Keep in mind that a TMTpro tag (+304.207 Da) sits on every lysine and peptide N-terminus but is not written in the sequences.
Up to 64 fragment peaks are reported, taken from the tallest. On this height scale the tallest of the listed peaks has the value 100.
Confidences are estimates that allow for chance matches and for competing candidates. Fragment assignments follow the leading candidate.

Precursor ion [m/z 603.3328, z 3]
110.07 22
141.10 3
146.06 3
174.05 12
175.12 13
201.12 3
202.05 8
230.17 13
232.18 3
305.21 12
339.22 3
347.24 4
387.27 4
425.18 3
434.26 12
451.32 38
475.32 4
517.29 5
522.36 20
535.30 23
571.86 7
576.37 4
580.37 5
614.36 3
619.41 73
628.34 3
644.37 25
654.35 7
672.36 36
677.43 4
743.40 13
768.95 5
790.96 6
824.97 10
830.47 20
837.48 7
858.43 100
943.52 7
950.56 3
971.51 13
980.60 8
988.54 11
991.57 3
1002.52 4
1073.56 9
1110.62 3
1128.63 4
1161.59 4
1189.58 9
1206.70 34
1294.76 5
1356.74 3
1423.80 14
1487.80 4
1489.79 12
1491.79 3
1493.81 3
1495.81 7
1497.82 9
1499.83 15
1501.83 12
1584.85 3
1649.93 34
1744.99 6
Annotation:
- 110.07: imm H
- 305.21: tag ion
- 425.18: internal-THAD
- 434.26: b1
- 451.32: y1
- 517.29: b2-H2O
- 522.36: y2
- 535.30: b2
- 619.41: y3
- 628.34: y8-H2O++
- 644.37: a3
- 654.35: b3-H2O
- 672.36: b3
- 743.40: b4
- 837.48: y4
- 858.43: b5
- 943.52: a6
- 950.56: y5
- 971.51: b6
- 1161.59: a7
- 1189.58: b7
Proposed peptide: ETHADLW[Dioxidation]PAK
Assignment confidence: 0.90
Modifications: dioxidation on W7
Chemical formula: C69[13C]14H128N16[15N]4O24
Calculated mass: 1806.9761 Da
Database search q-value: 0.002
From protein: Coatomer subunit beta' (Copb2, O55029)
Protein's organism: Mus musculus
Measured neutral mass: 1806.977 Da
Order not fixed by the main ion series: none

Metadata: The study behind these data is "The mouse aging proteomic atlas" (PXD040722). Sample organism: Mus musculus. Sample conditions: strain: C57BL/6J; genotype: wild type; mixed in run: ages 6, 15, 24 and 30 months. The peptides result from digestion with trypsin. The instrument used was Orbitrap Fusion Lumos.